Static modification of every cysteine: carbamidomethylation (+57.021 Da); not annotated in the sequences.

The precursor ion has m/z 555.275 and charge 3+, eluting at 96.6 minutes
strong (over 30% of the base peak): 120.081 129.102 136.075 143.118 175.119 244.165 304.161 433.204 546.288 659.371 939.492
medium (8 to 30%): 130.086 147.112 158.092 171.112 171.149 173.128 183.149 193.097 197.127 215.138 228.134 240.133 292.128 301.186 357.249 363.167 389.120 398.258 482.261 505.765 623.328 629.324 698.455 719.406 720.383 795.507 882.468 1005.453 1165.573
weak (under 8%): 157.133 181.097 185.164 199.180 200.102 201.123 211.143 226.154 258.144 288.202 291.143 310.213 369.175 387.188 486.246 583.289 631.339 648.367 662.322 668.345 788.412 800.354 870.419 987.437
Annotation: 175.119 [y1] | 304.161 [y2] | 433.204 [y3] | 546.288 [y4] | 659.371 [y5] | 788.412 [y6] | 258.144 [b2] | 387.188 [b3] | 1005.453 [b8] | 158.092 [y1-NH3] | 240.133 [b2-H2O] | 369.175 [b3-H2O] | 482.261 [b4-H2O] | 629.324 [b5-H2O] | 987.437 [b8-H2O] | 120.081 [immonium F]
Matches:
* EKEIFDNELLEER, 99%
Elemental formula: C72H114N18O27 | Monoisotopic mass: 1662.8101 Da | Bond coverage: 8 of 12 | Taxon: Mus musculus | Neutral mass: 1662.803 Da
Likely also present: GLGYAQYLPK [z=2] - 147.112 [y1] | 171.112 [b2] | 228.134 [b3] | 244.165 [y2] | 357.249 [y3] | 648.367 [y5] | 719.406 [y6] | 882.468 [y7] | 939.492 [y8]

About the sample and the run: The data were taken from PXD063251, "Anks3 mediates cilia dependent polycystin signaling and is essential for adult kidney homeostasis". Organism(s): Mus musculus. Proteins were cut into peptides with trypsin. Source instrument: Q Exactive Plus.